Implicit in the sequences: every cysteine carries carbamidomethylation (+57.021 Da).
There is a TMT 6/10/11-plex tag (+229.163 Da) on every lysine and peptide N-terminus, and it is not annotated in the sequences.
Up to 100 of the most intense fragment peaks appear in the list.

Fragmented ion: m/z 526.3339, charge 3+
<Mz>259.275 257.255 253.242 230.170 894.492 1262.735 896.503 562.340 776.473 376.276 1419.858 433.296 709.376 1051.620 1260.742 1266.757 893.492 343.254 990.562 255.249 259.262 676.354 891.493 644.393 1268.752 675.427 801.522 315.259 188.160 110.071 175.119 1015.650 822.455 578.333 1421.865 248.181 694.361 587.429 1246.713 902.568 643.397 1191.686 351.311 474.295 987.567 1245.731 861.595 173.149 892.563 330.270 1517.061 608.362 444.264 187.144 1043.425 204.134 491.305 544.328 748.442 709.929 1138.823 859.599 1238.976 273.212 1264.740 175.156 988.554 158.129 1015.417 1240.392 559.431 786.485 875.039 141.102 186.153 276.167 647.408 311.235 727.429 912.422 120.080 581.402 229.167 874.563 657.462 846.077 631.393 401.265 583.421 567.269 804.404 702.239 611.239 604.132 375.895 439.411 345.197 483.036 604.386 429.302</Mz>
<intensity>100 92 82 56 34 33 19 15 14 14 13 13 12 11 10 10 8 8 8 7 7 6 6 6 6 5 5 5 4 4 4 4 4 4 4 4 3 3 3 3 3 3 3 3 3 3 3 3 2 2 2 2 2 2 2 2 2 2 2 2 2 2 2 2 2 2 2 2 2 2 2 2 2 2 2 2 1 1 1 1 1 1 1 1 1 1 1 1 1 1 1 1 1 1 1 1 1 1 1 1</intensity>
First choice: KVDTLEGK
Confidence in the match: 90%
Modifications: only the fixed ones
Share of listed intensity explained: 20%
Backbone bonds with an ion: 7 of 7
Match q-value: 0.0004
Measured neutral mass: 1575.980 Da
Order not shown by the fragments: none
Peak assignments: y1 = 376.276, y2 = 433.296, y3 = 562.340, y4 = 675.427, y5 = 776.473, y6 = 891.493, y7 = 990.562, b1 = 587.429, b3 = 801.522, b3 2+ = 401.265, b4 = 902.568, b5 = 1015.650, y3-H2O = 544.328, a1 = 559.431, whole tag = 230.170

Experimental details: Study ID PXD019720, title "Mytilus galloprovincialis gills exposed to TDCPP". The sample originates from Mytilus galloprovincialis. Mediterranean mussels were exposed for 7 and 28 days to seawater (control), an acetone solvent control, or 10 µg/L of the flame retardant TDCPP, and their gill proteomes were compared. Gill protein pools from the six treatments were labelled with TMT 6-plex, with one pool per treatment in each of three multiplexed experiments. Each experiment was split into eight high-pH reversed-phase fractions. Sample details: run type: fraction series; material: gills; mixed conditions: control, solvent control (acetone) and TDCPP 10 µg/L at 7 and 28 days; extract: high pH reversed-phase peptide fraction; fraction: fraction 5. Enzyme used for proteolysis: trypsin. The instrument in this experiment was LTQ Orbitrap Elite.